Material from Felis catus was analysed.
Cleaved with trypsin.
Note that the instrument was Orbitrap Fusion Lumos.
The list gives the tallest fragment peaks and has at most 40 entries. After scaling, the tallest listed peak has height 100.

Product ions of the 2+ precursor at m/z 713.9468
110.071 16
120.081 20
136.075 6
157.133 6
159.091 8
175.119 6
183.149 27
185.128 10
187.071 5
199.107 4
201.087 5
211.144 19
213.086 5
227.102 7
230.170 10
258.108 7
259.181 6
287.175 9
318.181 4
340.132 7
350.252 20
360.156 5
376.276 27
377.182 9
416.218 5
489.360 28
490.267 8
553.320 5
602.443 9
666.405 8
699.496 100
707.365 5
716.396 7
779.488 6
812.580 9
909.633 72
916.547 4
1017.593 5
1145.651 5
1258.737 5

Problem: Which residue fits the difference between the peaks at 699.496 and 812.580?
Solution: The observed gap, 113.084, agrees with the residue mass of leucine or isoleucine (L/I), 113.084.

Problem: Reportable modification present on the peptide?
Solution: The answer is yes: a TMT 6/10/11-plex tag on K11.

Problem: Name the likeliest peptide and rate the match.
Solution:
1. LAEGFPLPLLK[TMT6plex] | almost certain, 99%

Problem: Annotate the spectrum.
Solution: 376.276: y(1)+; 489.360: y(2)+; 602.443: y(3)+; 699.496: y(4)+; 812.580: y(5)+; 909.633: y(6)+; 185.128: b(2)+; 157.133: a(2)+; 183.149: internal PL-CO; 187.071: internal EG; 201.087: internal AE; 211.144: internal PL; 258.108: internal AEG; 120.081: immonium F; 230.170: whole tag